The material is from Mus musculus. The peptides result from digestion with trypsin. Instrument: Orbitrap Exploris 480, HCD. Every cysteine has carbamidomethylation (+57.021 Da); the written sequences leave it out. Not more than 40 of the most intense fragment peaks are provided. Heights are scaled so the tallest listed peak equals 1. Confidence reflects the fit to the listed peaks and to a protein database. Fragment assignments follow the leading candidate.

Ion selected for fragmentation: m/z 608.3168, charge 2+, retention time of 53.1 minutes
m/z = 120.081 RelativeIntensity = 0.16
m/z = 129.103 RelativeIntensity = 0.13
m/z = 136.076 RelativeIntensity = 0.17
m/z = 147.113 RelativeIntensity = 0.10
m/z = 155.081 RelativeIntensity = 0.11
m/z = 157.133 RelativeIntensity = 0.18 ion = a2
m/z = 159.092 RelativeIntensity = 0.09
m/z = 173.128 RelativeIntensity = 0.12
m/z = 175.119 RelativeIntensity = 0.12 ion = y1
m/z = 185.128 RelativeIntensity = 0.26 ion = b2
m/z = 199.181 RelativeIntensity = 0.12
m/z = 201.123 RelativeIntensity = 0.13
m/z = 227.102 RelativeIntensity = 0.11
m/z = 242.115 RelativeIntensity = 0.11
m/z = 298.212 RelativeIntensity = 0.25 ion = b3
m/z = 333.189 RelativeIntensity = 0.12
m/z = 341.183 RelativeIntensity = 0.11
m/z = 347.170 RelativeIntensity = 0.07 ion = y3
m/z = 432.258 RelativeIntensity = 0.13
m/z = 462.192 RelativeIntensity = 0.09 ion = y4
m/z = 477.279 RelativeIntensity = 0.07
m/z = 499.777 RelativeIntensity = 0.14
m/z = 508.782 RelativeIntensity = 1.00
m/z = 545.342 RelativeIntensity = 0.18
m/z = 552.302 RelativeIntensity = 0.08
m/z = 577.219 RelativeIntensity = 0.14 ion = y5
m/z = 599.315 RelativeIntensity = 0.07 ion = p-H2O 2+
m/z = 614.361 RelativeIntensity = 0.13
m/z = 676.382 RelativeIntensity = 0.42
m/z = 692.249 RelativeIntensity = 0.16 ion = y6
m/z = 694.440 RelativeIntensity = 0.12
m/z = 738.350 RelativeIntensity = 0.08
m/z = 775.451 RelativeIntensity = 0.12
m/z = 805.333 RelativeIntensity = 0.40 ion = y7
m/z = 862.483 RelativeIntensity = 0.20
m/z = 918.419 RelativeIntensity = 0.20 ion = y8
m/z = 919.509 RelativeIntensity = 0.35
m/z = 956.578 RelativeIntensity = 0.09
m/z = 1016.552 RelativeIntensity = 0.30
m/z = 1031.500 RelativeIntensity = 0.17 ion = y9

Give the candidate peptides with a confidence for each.
AILILDN[Deamidated]DGDR
ID confidence: 99%
Not ruled out: none found